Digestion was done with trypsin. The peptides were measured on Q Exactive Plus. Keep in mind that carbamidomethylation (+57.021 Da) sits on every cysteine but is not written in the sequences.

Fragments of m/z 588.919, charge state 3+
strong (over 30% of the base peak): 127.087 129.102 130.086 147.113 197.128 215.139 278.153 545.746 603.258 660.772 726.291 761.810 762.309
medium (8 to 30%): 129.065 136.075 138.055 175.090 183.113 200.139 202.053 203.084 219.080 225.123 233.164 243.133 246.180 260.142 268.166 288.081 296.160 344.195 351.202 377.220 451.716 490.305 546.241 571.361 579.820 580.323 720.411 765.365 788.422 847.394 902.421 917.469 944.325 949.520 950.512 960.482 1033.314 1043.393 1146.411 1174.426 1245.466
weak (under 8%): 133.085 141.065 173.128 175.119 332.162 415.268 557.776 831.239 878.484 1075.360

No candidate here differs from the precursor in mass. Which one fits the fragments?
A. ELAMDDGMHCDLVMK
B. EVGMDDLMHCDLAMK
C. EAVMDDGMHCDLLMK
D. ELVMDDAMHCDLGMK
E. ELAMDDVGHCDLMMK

A.

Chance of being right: 0.99
Ion assignments: y1 at 147.11, y2 at 278.15, y3 at 377.22, y4 at 490.31, y6 at 765.37, y7 at 902.42, y7(2+) at 451.72, y9(2+) at 545.75, y10(2+) at 603.26, y11(2+) at 660.77, y12(2+) at 726.29, y13(2+) at 761.81, b2 at 243.13, y1-H2O at 129.10, y1-NH3 at 130.09, y2-H2O at 260.14, b2-H2O at 225.12, b3-H2O at 296.16, a2 at 215.14, internal-AM-CO at 175.09, internal-AM at 203.08, internal-DDG at 288.08, y13(2+) M+1 at 762.31